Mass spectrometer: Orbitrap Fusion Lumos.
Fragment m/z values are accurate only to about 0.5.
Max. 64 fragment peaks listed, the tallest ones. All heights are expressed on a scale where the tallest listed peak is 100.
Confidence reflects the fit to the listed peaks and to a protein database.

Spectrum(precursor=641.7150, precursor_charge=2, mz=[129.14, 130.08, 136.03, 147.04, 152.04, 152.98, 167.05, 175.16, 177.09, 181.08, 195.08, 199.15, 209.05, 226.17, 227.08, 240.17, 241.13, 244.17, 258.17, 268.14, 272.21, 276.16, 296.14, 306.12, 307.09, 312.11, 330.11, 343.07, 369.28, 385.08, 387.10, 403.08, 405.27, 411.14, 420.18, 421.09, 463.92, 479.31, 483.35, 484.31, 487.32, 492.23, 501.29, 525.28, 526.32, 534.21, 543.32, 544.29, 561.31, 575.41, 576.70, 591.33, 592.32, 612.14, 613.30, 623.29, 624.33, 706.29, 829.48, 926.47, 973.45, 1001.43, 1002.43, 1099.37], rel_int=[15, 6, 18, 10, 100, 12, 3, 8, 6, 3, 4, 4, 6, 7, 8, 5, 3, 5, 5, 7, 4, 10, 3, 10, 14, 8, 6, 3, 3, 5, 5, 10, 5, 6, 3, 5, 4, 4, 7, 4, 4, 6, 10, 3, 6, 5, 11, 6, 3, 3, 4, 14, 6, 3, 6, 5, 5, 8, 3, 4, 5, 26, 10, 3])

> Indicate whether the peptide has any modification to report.
Yes, record phosphorylation on S2 and phosphorylation on S3.

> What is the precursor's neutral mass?
1281.415 Da, where the mass equals 2 times (m/z − 1.00728).

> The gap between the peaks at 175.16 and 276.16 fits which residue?
The difference is 101.00, which corresponds to threonine (T), residue mass 101.05.

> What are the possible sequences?
IS(+79.97)S(+79.97)EDGEETR - 99%

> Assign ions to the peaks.
y1	175.16
y2	276.16
y3	405.27
y4	534.21
y5	591.33
y5++	296.14
y6	706.29
y2-H2O	258.17
b4-H3PO4	479.31
a3	420.18
y5 isotope	592.32

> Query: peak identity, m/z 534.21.
m/z 534.21: y4, the last 4 residues (EETR), charge 1+.